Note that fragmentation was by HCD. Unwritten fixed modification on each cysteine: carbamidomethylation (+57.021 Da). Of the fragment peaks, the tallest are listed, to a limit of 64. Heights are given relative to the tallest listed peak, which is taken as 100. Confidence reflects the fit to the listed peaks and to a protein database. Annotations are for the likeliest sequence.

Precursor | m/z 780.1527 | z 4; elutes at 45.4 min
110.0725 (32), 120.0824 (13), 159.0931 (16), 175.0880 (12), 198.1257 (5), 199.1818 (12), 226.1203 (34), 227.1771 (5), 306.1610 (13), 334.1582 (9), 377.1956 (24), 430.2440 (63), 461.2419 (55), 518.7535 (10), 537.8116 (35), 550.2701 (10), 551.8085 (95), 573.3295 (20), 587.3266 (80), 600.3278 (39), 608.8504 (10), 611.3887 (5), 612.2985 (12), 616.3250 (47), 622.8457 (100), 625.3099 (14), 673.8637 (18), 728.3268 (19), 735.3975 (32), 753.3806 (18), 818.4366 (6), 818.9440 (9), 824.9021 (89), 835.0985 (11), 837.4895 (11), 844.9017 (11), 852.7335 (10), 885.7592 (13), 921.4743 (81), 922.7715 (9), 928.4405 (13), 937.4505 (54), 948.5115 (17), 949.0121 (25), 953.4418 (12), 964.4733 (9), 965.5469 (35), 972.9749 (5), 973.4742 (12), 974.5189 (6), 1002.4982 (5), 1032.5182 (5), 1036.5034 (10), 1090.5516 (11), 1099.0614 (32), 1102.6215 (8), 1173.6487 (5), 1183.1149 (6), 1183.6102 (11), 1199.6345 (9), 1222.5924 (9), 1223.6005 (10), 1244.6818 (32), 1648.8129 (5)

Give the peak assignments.
430.2440 y4, 616.3250 y5, 753.3806 y6, 377.1956 y6²⁺, 921.4743 y8, 461.2419 y8²⁺, 1036.5034 y9, 518.7535 y9²⁺, 1222.5924 y10, 1648.8129 y14, 824.9021 y14²⁺, 550.2701 y14³⁺, 937.4505 y16²⁺, 625.3099 y16³⁺, 972.9749 y17²⁺, 964.4733 y26³⁺, 227.1771 b2, 611.3887 b5, 837.4895 b7, 965.5469 b9, 551.8085 b10²⁺, 1173.6487 b11, 587.3266 b11²⁺, 1244.6818 b12, 622.8457 b12²⁺, 735.3975 b14²⁺, 948.5115 b18²⁺, 1099.0614 b20²⁺, 1183.1149 b22²⁺, 818.4366 b16-H2O²⁺, 1090.5516 b20-NH3²⁺, 199.1818 a2, 198.1257 internal PQ-CO, 226.1203 internal PQ, 306.1610 internal PAH, 728.3268 internal PSLEWD, 110.0725 imm(H), 159.0931 imm(W), 818.9440 b16-H2O²⁺ 13C, 949.0121 b18²⁺ 13C, 1183.6102 b22²⁺ 13C, 1223.6005 y10 13C

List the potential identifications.
LLLDRPEGAHAAPQPSLEWDPAHWPTGR
P(correct): 99%

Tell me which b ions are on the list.
b2, b5, b7, b9, b10, b11, b12, b14, b18, b20 and b22.

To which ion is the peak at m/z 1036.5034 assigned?
m/z 1036.5034, ion y9, the last 9 residues (DPAHWPTGR), charge 1+.

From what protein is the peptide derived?
Dapper homolog 2 (DACT2, Q5SW24), residues 516 to 543.